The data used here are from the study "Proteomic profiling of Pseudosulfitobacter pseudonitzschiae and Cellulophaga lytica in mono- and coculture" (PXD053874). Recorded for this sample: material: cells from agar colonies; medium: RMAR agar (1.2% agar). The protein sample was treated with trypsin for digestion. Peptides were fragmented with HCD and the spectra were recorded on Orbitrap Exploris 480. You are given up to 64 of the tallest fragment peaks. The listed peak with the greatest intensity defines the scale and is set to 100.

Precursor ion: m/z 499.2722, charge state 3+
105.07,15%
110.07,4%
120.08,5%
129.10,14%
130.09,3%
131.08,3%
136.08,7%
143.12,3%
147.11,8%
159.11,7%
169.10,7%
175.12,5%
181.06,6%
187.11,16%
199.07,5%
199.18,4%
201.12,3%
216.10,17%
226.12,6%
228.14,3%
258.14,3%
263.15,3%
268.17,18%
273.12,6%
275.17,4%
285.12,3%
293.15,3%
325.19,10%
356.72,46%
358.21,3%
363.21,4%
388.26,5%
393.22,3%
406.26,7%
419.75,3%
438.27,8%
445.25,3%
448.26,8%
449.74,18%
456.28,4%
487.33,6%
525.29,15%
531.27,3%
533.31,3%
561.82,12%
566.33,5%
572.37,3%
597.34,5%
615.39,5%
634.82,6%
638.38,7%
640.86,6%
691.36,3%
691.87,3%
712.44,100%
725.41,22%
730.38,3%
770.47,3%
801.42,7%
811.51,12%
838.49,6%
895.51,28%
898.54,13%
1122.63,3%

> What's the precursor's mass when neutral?
The calculation (m/z − 1.00728) × 3 returns 1494.795 Da.

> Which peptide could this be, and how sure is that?
* SQSAGGIGLSIHNVR: 0.99

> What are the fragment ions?
110.07: imm. H
175.12: y1
199.07: b2-NH3
216.10: b2
228.14: internal GGI
258.14: internal GLS
263.15: y4++
273.12: internal SAGG
285.12: b3-H2O
363.21: y6++
419.75: y7++
448.26: y8++
525.29: y4
533.31: y10++
561.82: y11++
597.34: y12++
638.38: y5
640.86: y13++
725.41: y6
838.49: y7
895.51: y8
1122.63: y11

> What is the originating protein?
Ribonucleoside-diphosphate reductase (Celly_1670, F0RAT8, Cellulophaga lytica), residues 241 to 255.

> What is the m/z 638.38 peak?
The signal at m/z 638.38 is annotated y5: the last 5 residues (IHNVR), charge 1+.

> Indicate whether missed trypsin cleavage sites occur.
None.